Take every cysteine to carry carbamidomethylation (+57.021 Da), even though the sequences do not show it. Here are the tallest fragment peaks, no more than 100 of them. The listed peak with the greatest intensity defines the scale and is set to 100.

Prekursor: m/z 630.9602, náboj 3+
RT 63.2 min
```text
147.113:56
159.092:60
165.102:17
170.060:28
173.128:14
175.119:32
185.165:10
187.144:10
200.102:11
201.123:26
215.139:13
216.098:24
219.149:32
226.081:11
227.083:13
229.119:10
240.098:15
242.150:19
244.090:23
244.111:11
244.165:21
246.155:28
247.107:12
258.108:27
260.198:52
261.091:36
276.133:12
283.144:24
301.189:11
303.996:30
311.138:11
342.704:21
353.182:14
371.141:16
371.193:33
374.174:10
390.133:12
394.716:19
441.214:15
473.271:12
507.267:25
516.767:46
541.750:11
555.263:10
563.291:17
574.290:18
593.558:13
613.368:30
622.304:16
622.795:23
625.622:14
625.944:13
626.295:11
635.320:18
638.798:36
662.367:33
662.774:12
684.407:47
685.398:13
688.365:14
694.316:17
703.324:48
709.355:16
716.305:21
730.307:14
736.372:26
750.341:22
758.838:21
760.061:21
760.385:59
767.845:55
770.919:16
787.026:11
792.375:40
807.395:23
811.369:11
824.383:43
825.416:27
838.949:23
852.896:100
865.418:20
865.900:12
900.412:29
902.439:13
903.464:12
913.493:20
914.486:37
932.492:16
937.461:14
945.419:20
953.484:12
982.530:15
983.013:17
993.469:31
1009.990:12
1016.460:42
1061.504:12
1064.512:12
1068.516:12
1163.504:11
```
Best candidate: WGLEEEDFQPREEAR 99%
PTMs: none
Precursor error: +2.3 ppm
Protein's organism: Bos taurus
Precursor neutral mass: 1889.859 Da
Order not fixed by the main ion series: E6-D7, F8-R11
Peak assignments:
| m/z | ion |
|---|---|
| 852.896 | y14++ |
| 159.092 | Imm-W |
| 767.845 | y12++ |
| 703.324 | y11++ |
| 516.767 | y8++ |
| 824.383 | y13++ |
| 638.798 | y10++ |
| 175.119 | y1 |
| 246.155 | y2 |
| 758.838 | b12++ |
| 694.316 | b11++ |
| 244.111 | b2 |

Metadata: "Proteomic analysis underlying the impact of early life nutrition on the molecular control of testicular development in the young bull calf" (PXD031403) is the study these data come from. Sample: Bos taurus. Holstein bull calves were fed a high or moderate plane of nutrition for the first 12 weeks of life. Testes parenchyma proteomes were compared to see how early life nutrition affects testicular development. Sample details: material: testes parenchyma. Proteins were cut into peptides with trypsin. Run on Q Exactive, fragmented with HCD.